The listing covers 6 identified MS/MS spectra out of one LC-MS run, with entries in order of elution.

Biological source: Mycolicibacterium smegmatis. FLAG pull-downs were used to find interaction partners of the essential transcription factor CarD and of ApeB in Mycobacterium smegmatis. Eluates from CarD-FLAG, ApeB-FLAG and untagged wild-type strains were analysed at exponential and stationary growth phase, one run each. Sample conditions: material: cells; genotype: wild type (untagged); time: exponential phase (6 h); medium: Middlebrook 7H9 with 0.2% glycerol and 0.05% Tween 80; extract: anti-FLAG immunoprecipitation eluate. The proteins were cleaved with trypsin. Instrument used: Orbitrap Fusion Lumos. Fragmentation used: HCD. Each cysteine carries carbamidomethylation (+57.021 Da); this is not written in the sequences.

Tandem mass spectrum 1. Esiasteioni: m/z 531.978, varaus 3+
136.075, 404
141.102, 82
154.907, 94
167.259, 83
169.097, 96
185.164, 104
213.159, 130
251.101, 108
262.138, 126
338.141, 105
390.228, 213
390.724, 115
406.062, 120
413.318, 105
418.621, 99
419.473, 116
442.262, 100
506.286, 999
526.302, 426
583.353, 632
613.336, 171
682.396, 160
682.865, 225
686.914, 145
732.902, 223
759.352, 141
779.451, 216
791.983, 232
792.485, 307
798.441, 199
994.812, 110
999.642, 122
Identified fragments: 185.164 a2, 213.159 b2, 390.228 y7-NH3²⁺, 390.724 b7-H2O²⁺, 442.262 y8²⁺, 506.286 y9²⁺, 526.302 parent-NH3³⁺, 583.353 b5, 613.336 y11²⁺, 682.396 y6-NH3, 682.865 y12-NH3²⁺, 779.451 y7-NH3, 798.441 b7
Interpretation: LVRVDQSPIGRTPR
Confidence: 0.90
Other contenders: none close
Elemental formula: C68H120N24O20; Share of listed intensity explained: 57%; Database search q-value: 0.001

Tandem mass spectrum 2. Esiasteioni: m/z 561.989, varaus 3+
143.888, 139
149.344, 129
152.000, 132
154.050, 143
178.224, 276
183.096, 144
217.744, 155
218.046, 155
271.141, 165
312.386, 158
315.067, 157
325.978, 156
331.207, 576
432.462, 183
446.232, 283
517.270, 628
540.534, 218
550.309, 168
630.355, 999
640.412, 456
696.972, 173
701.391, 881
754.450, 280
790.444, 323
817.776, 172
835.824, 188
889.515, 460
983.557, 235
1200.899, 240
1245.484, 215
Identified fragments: 331.207 y3, 446.232 y4, 517.270 y5, 630.355 y6, 640.412 b6, 701.391 y7, 754.450 b7, 983.557 b9
Interpretation: LRASIVNTQALADVGR
Confidence: 0.90
Other contenders: none close
Elemental formula: C71H126N24O23; Share of listed intensity explained: 51%; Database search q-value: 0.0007

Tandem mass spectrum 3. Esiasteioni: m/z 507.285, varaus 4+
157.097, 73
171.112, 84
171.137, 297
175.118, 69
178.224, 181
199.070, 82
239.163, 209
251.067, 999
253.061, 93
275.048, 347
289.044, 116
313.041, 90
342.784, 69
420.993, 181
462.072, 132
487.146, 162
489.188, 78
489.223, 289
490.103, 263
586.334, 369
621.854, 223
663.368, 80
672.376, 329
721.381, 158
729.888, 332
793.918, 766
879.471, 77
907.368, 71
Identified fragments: 157.097 b2, 175.118 y1, 586.334 y10²⁺, 621.854 y11²⁺, 663.368 y12-H2O²⁺, 672.376 y12²⁺, 721.381 y13-NH3²⁺, 729.888 y13²⁺, 793.918 y15²⁺
Interpretation: GVLGIGADTAQATAAELRRR
Confidence: 0.90
Other contenders: none close
Elemental formula: C84H148N30O28; Share of listed intensity explained: 39%; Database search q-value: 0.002

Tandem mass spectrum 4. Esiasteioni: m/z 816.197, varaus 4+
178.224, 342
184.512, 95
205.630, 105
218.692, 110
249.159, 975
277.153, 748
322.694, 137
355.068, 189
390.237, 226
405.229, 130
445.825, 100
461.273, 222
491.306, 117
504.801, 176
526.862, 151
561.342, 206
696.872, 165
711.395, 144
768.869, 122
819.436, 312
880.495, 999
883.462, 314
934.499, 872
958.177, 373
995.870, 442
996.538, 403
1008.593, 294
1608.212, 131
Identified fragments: 249.159 a2, 277.153 b2, 390.237 b3, 461.273 b4, 504.801 y9²⁺, 561.342 y10²⁺, 711.395 y13²⁺, 880.495 y8, 883.462 y17²⁺, 934.499 y27³⁺, 958.177 y28³⁺, 995.870 y29³⁺, 1008.593 y9
Interpretation: YIIAPQGLKQGDVIESGANADIKPGNNLPLR
Confidence: 0.90
Other contenders: none close
Elemental formula: C144H237N41O45; Share of listed intensity explained: 70%; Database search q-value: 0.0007

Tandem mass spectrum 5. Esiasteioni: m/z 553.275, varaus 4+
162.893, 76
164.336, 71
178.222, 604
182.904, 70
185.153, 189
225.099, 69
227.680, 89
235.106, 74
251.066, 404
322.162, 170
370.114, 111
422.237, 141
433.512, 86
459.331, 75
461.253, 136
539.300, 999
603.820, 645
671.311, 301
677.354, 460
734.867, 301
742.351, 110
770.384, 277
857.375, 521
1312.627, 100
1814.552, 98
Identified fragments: 235.106 internal YA, 461.253 y7²⁺, 539.300 y9²⁺, 603.820 y10²⁺, 671.311 b5, 677.354 y11²⁺, 734.867 y12²⁺, 742.351 b6, 770.384 y13²⁺, 857.375 b7
Interpretation: TRSYYADFEGVMAFLQRR
Confidence: 0.90
Other contenders: none close
Elemental formula: C99H148N28O28S; Share of listed intensity explained: 62%; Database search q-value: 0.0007

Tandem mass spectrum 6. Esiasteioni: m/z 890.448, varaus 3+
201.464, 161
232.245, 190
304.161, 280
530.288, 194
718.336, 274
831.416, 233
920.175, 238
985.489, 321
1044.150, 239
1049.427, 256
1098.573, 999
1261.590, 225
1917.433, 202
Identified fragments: 304.161 y2, 718.336 y6, 831.416 y7, 985.489 b9, 1098.573 b10, 1261.590 y11
Interpretation: LGAEEITRDIPNVSDEVLADLDER
Confidence: 0.90
Other contenders: none close
Elemental formula: C112H185N31O44; Share of listed intensity explained: 61%; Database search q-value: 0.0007